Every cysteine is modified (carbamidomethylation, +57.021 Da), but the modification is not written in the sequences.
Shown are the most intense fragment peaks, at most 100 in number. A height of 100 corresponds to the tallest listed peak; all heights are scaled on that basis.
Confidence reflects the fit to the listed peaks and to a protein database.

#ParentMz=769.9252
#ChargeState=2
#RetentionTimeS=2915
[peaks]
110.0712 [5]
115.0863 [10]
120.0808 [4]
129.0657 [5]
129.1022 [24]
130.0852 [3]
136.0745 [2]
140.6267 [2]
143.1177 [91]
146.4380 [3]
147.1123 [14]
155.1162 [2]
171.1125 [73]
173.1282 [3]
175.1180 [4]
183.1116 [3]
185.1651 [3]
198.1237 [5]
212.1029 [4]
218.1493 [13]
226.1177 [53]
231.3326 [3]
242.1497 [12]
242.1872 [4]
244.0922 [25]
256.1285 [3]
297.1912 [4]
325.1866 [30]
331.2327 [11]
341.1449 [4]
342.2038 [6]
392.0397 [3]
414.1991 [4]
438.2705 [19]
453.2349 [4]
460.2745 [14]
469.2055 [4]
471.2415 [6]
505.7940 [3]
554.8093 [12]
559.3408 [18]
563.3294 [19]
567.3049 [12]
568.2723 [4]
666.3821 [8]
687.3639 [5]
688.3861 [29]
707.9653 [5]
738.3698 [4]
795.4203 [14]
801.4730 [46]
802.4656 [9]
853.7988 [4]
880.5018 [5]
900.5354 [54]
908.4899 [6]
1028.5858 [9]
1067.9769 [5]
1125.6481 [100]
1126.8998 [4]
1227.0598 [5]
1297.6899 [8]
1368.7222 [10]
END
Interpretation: AVAGDPQVIEVELAK
Conf.: confident
Mods: none
Molecular formula: C68H115N17O23
Calculated mass: 1537.8352 Da
Share of listed intensity explained: 83%
From protein: Microtubule-actin cross-linking factor 1 isoform X1 (LOC408779, A0A7M7MKD6)
Organism: Apis mellifera
Neutral mass: 1537.836 Da
Residues whose order the peaks leave open: A1-V2, G4-D5
Assigned peaks: y1 147.1123; y2 218.1493; y3 331.2327; y4 460.2745; y5 559.3408; y6 688.3861; y7 801.4730; y8 900.5354; y9 1028.5858; y10 1125.6481; y10^2 563.3294; y12 1297.6899; y13 1368.7222; b2 171.1125; b3 242.1497; b5 414.1991; b8 738.3698; y1-H2O 129.1022; y1-NH3 130.0852; y9-H2O^2 505.7940; y10-NH3^2 554.8093; a2 143.1177; internal-AG 129.0657; internal-PQ-CO 198.1237; internal-PQ 226.1177; internal-AGD 244.0922; internal-PQV 325.1866; internal-DPQ 341.1449; internal-VIE 342.2038; internal-PQVI 438.2705; internal-IEVE 471.2415; internal-PQVIEV 666.3821

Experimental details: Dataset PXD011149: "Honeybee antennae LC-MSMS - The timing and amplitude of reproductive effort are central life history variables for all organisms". The sample comes from Apis mellifera. Nurse bee antennae homogenized in liquid nitrogen, urea/thiourea/CHAPS lysis, trypsin digestion, high pH reversed-phase fractionation into 7 fractions; nano-LC-MS/MS on Q Exactive HF with EASY-nLC 1200; label-free quantification in PEAKS. Protease for the digest: trypsin.